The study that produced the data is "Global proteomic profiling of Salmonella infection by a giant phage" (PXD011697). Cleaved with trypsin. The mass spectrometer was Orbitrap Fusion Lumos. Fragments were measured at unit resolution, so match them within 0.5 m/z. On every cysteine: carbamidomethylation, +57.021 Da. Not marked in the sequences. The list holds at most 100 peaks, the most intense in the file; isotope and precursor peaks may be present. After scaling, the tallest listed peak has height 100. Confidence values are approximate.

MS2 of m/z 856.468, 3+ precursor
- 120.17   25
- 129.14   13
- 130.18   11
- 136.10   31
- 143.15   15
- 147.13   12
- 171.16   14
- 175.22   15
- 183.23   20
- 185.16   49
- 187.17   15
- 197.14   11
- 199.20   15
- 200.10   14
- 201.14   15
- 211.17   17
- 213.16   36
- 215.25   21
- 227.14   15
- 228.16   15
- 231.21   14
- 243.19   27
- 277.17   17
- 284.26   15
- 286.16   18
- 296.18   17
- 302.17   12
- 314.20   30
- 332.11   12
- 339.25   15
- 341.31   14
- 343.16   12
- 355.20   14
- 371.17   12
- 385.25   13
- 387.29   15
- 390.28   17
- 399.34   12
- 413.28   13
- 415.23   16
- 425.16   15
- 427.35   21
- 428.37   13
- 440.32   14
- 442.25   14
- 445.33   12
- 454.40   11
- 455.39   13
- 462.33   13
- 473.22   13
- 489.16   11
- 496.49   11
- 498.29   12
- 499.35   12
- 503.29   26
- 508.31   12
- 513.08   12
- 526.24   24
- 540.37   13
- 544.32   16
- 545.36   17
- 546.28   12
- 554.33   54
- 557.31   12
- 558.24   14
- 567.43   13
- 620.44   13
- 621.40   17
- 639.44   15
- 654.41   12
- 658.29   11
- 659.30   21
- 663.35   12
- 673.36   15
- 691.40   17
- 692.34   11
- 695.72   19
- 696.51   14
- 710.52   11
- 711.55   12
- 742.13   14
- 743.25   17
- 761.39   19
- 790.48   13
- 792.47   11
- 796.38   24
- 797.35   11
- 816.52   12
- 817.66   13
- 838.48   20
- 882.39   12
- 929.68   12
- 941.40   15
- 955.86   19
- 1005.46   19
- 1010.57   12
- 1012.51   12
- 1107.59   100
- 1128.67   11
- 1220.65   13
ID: VLTETIFELMGIIPTLHGGQAQAK [very high, 99%]
PTMs: none
Elemental formula: C116H191N29O34S
Calculated monoisotopic mass: 2566.3829 Da
Bond coverage: 12 of 23
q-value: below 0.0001
Precursor neutral mass: 2566.382 Da
Residues whose order the peaks leave open: V1-L2, E4-T5, I6-F7, E8-L9, M10-I12, T15-L16, Q20-A23
Fragment ions:
1107.59	y(11)
554.33	y(11)^2
185.16	a(2)
213.16	b(2)
314.20	b(3)
120.17	imm. F
796.38	y(8)
526.24	b(5)-H2O
659.30	y(7)
761.39	y(15)^2
286.16	a(3)
296.18	b(3)-H2O
545.36	y(5)
544.32	b(5)
201.14	y(2)-NH3
129.14	y(1)-H2O
1220.65	y(12)
1010.57	y(10)
147.13	y(1)
1012.51	y(19)^2 or b(19)^2
882.39	y(17)^2
797.35	y(8) 13C